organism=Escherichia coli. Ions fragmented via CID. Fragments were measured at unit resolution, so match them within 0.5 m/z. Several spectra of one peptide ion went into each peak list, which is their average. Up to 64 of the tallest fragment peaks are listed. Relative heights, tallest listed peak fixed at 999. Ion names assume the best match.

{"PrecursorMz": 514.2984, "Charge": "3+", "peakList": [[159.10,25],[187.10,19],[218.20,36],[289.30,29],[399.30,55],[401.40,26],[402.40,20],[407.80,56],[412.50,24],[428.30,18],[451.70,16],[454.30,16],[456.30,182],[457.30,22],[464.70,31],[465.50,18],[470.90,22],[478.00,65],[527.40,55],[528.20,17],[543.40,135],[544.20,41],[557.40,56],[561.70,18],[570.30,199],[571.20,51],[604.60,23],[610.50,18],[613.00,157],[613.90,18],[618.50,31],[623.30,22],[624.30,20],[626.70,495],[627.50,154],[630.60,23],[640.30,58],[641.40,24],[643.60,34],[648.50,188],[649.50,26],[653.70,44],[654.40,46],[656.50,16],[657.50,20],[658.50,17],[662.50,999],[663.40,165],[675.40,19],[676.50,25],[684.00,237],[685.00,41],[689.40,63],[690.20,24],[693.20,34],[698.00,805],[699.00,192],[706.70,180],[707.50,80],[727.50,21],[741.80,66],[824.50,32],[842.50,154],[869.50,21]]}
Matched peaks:
218.20	y2
289.30	y3
630.60	y6
543.40	y10++
643.60	y12++
527.40	b5
640.30	b6
570.30	b10++
626.70	b11++
662.50	b12++
698.00	b13++
684.00	y13-H2O++
456.30	b4 or b8++
641.40	b6 13C
Rank 1: RVAEALRDDLLAAK - 0.99
Mods: none
Calculated mass: 1539.8733 Da
Explained intensity: 57%
Order not fixed by the main ion series: R1-V2, A3-E4, R7-D8, D9-L10